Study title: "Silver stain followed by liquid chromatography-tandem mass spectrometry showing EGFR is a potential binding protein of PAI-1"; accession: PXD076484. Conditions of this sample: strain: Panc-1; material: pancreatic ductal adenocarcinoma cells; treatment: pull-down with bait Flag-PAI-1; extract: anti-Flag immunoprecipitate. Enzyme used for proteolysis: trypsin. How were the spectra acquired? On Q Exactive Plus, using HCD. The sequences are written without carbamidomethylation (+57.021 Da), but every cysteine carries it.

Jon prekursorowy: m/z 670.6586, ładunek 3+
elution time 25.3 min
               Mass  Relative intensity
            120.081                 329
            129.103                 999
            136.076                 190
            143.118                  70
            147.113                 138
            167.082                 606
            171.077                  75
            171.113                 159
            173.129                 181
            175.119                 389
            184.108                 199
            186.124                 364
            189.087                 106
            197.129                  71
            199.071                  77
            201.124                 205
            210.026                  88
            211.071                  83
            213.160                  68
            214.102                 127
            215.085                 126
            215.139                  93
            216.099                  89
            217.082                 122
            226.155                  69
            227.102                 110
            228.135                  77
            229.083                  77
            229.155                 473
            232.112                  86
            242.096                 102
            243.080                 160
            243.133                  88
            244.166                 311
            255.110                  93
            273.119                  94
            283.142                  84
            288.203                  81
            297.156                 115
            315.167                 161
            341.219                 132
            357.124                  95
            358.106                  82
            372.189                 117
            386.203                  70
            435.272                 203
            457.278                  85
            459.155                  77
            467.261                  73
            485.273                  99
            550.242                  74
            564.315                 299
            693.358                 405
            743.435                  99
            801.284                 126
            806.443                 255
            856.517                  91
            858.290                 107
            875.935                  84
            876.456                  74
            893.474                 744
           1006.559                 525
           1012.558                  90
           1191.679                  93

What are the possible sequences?
QMDTNNDGKLSLEEFIR (prob. 99%)

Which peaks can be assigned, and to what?
y1 +R: 175.119
y2 +I: 288.203
y3 +F: 435.272
y4 +E: 564.315
y5 +E: 693.358
y6 +L: 806.443
y7 +S: 893.474
y8 +L: 1006.559
y10 +GK: 1191.679
y15++: 875.935
y7-NH3: 876.456
b2-H2O: 242.096
b2-NH3: 243.080
b3-H2O: 357.124
b3-NH3: 358.106
b4-NH3: 459.155
b7-H2O: 801.284
b10-H2O++: 550.242
a2: 232.112
imm F: 120.081

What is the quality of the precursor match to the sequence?
Theoretical m/z = 670.6581, thus error = +0.8 ppm.

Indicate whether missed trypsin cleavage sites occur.
Missed cleavages: 1; C-terminal to K9.

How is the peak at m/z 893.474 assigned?
m/z 893.474 represents y7, namely the last 7 residues (SLEEFIR), charge 1+.

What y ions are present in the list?
y1, y2, y3, y4, y5, y6, y7, y8, y10 and y15.